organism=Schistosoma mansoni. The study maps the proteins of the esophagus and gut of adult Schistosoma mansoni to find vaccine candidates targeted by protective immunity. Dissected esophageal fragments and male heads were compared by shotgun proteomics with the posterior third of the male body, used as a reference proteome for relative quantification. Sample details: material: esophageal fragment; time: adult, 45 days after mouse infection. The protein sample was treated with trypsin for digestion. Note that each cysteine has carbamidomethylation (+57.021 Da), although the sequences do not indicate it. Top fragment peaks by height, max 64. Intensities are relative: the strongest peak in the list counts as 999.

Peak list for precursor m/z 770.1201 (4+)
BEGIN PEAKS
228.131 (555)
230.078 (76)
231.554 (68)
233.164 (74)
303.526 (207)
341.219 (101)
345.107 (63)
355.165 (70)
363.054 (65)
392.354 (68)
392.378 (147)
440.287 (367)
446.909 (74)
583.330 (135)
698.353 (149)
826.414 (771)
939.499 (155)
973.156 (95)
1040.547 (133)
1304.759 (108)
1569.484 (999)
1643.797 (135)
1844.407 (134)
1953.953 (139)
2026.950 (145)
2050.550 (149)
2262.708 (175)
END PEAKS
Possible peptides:
* LNIVGLVGSIDNDFCGTDM[Oxidation]TIGADSALHR (confidence 90%)
Bonds covered: 8 of 28 | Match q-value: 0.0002 | Order not shown by the fragments: L1-N2, G5-M19, G22-A23, S25-R29
Fragment annotation:
583.330 y5
698.353 y6 +D
826.414 y8 +GA
939.499 y9 +I
1040.547 y10 +T
228.131 b2 +LN
341.219 b3 +I
440.287 b4 +V
230.078 int(DN)